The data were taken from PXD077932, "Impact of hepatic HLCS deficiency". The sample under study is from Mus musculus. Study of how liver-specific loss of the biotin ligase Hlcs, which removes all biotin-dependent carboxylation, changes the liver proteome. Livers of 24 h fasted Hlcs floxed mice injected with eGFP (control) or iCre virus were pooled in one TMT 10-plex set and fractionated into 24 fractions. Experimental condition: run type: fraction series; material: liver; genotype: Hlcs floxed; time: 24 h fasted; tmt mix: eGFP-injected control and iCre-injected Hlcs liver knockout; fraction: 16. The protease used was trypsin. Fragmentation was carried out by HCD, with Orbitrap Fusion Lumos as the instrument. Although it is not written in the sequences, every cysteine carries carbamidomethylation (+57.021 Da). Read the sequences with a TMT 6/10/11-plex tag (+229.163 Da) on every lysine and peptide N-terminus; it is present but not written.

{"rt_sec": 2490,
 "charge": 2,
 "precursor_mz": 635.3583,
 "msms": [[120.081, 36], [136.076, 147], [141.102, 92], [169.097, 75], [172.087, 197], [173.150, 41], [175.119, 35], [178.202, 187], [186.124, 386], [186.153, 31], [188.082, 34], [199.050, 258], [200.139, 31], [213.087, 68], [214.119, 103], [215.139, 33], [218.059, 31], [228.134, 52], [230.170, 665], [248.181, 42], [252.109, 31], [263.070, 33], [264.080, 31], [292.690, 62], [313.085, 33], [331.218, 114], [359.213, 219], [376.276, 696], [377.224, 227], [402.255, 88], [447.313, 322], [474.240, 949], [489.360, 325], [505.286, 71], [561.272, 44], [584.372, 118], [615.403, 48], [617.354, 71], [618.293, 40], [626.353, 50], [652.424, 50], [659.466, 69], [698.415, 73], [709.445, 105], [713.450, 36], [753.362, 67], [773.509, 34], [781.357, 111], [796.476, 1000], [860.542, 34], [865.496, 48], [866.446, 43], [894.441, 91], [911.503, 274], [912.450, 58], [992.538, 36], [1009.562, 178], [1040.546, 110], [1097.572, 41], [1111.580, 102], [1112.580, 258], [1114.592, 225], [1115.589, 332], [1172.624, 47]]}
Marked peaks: 136.076 is immonium Y | 230.170 is intact tag | 331.218 is a1 | 359.213 is b1 | 376.276 is y1 | 474.240 is b2 | 489.360 is y2 | 561.272 is b3 | 618.293 is b4 | 626.353 is precursor-H2O 2+ | 652.424 is y3 | 709.445 is y4 | 753.362 is a5 | 781.357 is b5 | 796.476 is y5 | 866.446 is a6 | 894.441 is b6 | 911.503 is y6
Putative peptide: EN(deam)SGYLK
Chance of being right: 0.99
Lower-ranked matches: -
PTMs: deamidation on N2 | Theoretical neutral mass: 1268.7018 Da | Precursor error: +0.2 ppm | Share of listed intensity explained: 52% | Backbone bonds with an ion: 6 of 6 | Precursor neutral mass: 1268.702 Da